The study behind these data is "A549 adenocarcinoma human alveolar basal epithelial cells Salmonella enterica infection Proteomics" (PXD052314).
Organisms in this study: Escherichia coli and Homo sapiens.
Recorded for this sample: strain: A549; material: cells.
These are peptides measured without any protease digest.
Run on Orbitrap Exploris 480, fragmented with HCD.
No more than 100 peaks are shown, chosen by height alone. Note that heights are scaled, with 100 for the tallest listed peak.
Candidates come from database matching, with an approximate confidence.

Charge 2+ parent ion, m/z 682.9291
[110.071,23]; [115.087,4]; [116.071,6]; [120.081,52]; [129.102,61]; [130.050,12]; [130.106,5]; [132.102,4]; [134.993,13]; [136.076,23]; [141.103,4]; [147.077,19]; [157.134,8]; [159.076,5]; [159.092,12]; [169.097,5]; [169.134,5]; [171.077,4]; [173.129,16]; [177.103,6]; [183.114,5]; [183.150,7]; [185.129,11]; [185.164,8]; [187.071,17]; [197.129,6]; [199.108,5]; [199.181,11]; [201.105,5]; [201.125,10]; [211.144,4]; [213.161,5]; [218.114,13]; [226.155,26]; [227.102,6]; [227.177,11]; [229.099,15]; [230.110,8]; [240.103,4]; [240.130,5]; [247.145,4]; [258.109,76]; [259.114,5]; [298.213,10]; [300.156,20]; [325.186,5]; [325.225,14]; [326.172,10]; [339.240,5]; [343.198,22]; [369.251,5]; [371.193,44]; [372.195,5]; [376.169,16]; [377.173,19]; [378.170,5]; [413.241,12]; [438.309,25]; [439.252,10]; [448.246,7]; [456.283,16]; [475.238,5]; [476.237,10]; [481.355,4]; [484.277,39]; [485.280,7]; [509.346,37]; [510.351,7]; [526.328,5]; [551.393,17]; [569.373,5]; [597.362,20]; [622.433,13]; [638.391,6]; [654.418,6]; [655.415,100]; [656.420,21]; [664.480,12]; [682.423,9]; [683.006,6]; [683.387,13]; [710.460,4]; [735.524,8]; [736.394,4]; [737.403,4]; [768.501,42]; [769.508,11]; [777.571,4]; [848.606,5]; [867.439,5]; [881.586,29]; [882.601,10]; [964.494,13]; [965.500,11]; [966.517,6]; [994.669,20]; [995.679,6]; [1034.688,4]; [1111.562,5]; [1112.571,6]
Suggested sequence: ADALLIIPKVLAQ (prob. 99%)
Modifications: none | Elemental formula: C64H113N15O17 | Monoisotopic mass: 1363.8439 Da | Explained intensity: 50% | Cleavages seen: 8 of 12 | Precursor neutral mass: 1363.844 Da
Explained peaks:
ion	m/z
y1-17	130.05
y1	147.08
a2	159.08
b2	187.07
y2	218.11
b3	258.11
b3 M+1	259.11
internal ALL	298.21
internal DAL	300.16
internal PKV	325.23
internal IPK	339.24
a4	343.20
b4	371.19
b4 M+1	372.20
y4-17	413.24
internal IPKV	438.31
a5	456.28
b5	484.28
b5 M+1	485.28
internal PKVLA	509.35
internal PKVLA M+1	510.35
b6	597.36
y6-17	638.39
y6	655.42
y6 M+1	656.42
y7	768.50
y7 M+1	769.51
y8	881.59
y9	994.67
y9 M+1	995.68